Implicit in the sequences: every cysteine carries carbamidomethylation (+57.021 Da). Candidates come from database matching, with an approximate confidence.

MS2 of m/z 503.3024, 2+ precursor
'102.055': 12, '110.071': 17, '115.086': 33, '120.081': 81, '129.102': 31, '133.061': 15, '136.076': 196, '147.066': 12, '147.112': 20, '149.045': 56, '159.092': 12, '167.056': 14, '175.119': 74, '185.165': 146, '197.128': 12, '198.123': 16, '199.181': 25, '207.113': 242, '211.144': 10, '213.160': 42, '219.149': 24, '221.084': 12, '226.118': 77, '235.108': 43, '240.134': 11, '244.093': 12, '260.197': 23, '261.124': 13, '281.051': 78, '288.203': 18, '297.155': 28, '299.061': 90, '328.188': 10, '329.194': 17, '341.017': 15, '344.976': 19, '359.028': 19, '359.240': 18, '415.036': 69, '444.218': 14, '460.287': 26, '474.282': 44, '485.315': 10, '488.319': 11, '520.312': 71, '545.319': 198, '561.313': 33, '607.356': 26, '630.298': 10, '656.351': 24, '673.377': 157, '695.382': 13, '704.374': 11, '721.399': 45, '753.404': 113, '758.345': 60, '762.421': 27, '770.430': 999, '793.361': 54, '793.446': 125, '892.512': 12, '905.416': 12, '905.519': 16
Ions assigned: 136.08 [Y immonium]; 185.17 [a2]; 793.45 [y7]; 520.31 [y4]; 213.16 [b2]; 129.10 [y1-18]; 260.20 [y2]; 147.11 [y1]; 892.51 [y8]
Peptide: LVSSVPYLK, 0.98
Modified residues: none | Precursor mass error: -0.4 ppm | Intensity explained: 18% | Bond coverage: 5 of 8 | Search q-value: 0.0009 | Observed mass: 1004.590 Da | Residues whose order the peaks leave open: S3-V5, P6-Y7

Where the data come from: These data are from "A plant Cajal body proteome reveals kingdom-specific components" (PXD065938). The sample is from Nicotiana benthamiana. Sample conditions: material: leaf nuclear fractions and isolated Cajal bodies; extract: fluorescence-activated sorted nuclei and particles, crosslink reversed; method: label-free, Orbitrap Exploris 480, top20 HCD; pooled peak list. Protease: trypsin. Peaks come from MaxQuant's processed lists, in which most multiply charged fragments are given as 1+.